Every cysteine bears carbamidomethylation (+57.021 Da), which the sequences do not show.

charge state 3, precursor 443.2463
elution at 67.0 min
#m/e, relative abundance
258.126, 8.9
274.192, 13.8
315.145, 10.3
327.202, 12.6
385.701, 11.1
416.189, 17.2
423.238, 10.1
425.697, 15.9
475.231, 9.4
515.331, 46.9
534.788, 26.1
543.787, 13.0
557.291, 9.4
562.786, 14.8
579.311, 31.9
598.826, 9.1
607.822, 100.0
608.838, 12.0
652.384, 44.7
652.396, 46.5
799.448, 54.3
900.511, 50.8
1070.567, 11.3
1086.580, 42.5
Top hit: LGAWTFHQLVR (firm)
PTMs: none | Molecular formula: C63H94N18O14 | Monoisotopic mass: 1326.7197 Da | Error: -2.0 ppm | Backbone bonds with an ion: 8 of 10 | Neutral mass: 1326.717 Da | Residues the ladder does not order: Q8-L9, V10-R11
Labelled peaks:
274.192: y2 +VR
515.331: y4 +QL
652.384: y5 +H
799.448: y6 +F
900.511: y7 +T
1086.580: y8 +W
543.787: y8++
579.311: y9++ +A
607.822: y10++ +G
534.788: y8-H2O++
598.826: y10-H2O++
315.145: int(GAW)
416.189: int(GAWT)

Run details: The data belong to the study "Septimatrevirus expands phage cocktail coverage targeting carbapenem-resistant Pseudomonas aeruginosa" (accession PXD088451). Digestion of the proteins employed trypsin. Instrument: timsTOF HT.